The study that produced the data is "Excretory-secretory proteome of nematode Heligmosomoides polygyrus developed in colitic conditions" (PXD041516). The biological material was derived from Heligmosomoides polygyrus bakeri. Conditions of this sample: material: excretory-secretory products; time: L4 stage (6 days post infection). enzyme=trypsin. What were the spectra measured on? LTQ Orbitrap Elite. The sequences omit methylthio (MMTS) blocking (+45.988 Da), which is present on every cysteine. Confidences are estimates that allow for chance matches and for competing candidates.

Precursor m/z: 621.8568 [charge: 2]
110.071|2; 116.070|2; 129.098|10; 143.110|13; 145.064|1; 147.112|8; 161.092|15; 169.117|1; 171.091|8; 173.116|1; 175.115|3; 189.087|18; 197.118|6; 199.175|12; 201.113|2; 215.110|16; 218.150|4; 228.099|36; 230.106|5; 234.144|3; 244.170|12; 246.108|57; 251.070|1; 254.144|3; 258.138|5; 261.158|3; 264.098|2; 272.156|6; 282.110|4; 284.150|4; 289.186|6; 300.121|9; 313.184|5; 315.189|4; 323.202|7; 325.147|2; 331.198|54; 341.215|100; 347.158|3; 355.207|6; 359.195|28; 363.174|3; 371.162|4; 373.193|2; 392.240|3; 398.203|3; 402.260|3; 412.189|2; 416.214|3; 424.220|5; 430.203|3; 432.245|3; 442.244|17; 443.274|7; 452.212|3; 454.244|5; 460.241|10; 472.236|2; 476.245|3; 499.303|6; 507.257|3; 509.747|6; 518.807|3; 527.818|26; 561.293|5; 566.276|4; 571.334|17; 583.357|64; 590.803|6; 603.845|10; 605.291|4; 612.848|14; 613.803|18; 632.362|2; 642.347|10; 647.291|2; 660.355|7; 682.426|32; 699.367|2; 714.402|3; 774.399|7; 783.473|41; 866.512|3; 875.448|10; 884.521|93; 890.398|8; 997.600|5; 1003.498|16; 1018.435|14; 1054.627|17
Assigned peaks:
y1	147.112
y3	341.215
y6	583.357
y7	682.426
y8	783.473
y8 2+	392.240
y9	884.521
y10	997.600
y10 2+	499.303
y11	1054.627
y11 2+	527.818
y12 2+	571.334
b2	189.087
b3	246.108
b4	359.195
b5	460.241
b6	561.293
b7	660.355
b9	774.399
y9-H2O	866.512
y11-H2O 2+	518.807
b3-H2O	228.099
b7-H2O	642.347
b8-H2O	699.367
a2	161.092
a4	331.198
a5	432.245
a7	632.362
p-H2O 2+	612.848
Top candidate: TSGITTVGGKPPK - secure
Monoisotopic mass: 1241.6980 Da | Error: +0.9 ppm | Share of listed intensity explained: 67% | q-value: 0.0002 | Order taken from the database: none